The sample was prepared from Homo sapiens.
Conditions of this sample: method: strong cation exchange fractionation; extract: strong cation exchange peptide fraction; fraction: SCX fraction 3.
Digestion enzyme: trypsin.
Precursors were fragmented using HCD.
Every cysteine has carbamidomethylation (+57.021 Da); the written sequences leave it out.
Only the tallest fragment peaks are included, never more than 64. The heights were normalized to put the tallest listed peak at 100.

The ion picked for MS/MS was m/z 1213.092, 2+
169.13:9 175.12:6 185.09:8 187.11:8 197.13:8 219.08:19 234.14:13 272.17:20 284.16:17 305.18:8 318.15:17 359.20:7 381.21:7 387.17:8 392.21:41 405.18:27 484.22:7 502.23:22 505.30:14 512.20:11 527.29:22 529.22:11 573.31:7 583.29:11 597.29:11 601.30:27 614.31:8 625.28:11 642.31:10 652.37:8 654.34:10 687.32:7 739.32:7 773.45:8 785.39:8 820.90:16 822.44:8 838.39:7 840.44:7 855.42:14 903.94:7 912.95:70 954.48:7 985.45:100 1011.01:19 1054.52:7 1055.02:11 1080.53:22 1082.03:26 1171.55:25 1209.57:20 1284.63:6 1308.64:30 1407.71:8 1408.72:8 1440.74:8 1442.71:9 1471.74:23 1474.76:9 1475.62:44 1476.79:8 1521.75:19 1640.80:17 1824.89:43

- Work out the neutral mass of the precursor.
  With 1.00728 as the proton mass, (m/z − 1.00728) × 2 = 2424.169 Da.

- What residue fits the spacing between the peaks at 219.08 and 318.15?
  That is a gap of 99.07, so it matches valine (V) (residue mass 99.07).

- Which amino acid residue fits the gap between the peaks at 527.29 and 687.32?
  Peak-to-peak difference 160.03; matches cysteine (C) with carbamidomethylation, residue mass 160.03.

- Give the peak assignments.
  - 175.12: y1
- 272.17: y2
- 359.20: y3
- 527.29: y5
- 687.32: y6
- 985.45: y9
- 1171.55: y11
- 1284.63: y12
- 1442.71: y14
- 1640.80: y16
- 820.90: y16²⁺
- 1824.89: y18
- 912.95: y18²⁺
- 1011.01: y20²⁺
- 1054.52: y21²⁺
- 219.08: b2
- 318.15: b3
- 405.18: b4
- 502.23: b5
- 601.30: b6
- 785.39: b8
- 1440.74: b15
- 855.42: y17-H2O²⁺
- 903.94: y18-H2O²⁺
- 387.17: b4-H2O
- 484.22: b5-H2O
- 583.29: b6-H2O
- 573.31: a6
- 169.13: int PV-CO
- 185.09: int SP
- 187.11: int VS
- 197.13: int PV
- 284.16: int VSP
- 381.21: int SPVP
- 1055.02: y21²⁺ iso1

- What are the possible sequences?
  {"SMVSPVPSPTGTISVPNSCPASPR": 0.99}

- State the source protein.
  Forkhead box protein K1 (FOXK1, P85037), residues 236 to 259.

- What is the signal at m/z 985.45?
  The identity of the m/z 985.45 peak is y9: the last 9 residues (PNSCPASPR), charge 1+.